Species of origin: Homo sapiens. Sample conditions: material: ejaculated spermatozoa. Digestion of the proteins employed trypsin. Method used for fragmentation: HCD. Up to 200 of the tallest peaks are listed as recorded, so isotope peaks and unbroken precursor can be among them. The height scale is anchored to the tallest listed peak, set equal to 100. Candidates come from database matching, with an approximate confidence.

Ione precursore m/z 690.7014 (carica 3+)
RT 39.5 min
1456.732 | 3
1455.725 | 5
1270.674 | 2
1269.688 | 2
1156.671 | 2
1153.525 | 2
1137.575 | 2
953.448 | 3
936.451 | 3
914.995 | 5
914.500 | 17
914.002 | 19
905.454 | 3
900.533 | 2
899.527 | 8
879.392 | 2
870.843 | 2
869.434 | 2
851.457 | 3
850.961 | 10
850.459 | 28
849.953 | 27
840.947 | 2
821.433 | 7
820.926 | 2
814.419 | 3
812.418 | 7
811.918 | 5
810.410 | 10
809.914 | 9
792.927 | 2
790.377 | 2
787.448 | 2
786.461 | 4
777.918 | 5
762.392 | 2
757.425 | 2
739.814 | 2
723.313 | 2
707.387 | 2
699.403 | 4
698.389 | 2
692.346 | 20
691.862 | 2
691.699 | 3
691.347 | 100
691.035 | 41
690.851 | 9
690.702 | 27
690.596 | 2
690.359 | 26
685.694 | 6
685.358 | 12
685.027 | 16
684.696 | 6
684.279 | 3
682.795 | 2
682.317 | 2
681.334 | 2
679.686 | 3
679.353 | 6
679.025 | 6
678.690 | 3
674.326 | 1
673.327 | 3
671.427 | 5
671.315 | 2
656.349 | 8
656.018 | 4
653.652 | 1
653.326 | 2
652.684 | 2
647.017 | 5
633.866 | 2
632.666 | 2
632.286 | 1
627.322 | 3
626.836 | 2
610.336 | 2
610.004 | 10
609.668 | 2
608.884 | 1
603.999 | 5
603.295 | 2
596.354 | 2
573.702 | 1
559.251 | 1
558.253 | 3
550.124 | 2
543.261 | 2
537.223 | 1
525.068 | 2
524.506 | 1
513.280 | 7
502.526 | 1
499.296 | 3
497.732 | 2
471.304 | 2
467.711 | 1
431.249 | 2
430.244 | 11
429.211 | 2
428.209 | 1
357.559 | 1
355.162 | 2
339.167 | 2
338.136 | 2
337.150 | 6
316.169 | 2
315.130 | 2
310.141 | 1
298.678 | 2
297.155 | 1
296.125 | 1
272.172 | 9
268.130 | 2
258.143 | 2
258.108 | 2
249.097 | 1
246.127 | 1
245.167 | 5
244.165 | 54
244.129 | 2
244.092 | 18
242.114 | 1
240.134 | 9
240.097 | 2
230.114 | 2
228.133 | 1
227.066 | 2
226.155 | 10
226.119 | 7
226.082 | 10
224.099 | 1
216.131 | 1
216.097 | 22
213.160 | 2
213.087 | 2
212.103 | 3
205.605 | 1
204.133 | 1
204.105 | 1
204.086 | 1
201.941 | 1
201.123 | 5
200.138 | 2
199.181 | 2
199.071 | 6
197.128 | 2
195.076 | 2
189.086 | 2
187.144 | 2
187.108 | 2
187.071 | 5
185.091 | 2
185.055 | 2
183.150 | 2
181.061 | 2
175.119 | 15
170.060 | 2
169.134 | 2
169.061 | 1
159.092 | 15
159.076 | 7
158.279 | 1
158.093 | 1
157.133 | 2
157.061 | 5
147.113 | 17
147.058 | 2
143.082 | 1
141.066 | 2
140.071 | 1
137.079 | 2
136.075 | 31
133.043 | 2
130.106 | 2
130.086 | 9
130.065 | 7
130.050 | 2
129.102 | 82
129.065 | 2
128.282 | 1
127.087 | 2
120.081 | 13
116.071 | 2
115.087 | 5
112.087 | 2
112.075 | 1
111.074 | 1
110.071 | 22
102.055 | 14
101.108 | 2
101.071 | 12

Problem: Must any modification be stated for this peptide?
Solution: No, none.

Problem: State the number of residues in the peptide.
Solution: 17 residues in total.

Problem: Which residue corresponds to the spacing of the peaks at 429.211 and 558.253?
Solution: A gap of 129.042 fits glutamate (E), residue mass 129.043.

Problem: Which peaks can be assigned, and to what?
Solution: 147.113 is y1+, 244.165 is y2+, 430.244 is y3+, 272.172 is y4++, 671.427 is y5+, 899.527 is y7+, 1156.671 is y9+, 707.387 is y11++, 849.953 is y14++, 914.002 is y15++, 609.668 is y15+++, 652.684 is y16+++, 244.092 is b2+, 429.211 is b4+, 558.253 is b5+, 820.926 is b14++, 129.102 is y1-H2O+, 130.086 is y1-NH3+, 226.155 is y2-H2O+, 633.866 is y10-H2O++, 698.389 is y11-H2O++, 840.947 is y14-H2O++, 226.082 is b2-H2O+, 227.066 is b2-NH3+, 355.162 is b3-NH3+, 811.918 is b14-H2O++, 812.418 is b14-NH3++, 905.454 is b15-NH3++, 216.097 is a2+, 684.696 is parent-H2O+++, 685.027 is parent-NH3+++, 690.702 is parent+++, 101.071 is immonium Q, 101.108 is immonium K, 102.055 is immonium E, 159.092 is immonium W, 245.167 is y2+ M+1, 431.249 is y3+ M+1, 685.358 is parent-NH3+++ M+1, 685.694 is parent-NH3+++ M+2, 691.035 is parent+++ M+1, 850.459 is y14++ M+1, 850.961 is y14++ M+2, 851.457 is y14++ M+3, 900.533 is y7+ M+1, 914.500 is y15++ M+1, 914.995 is y15++ M+2

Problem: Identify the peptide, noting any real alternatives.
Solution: NEKGEVEQEKLDKIWPK, 0.99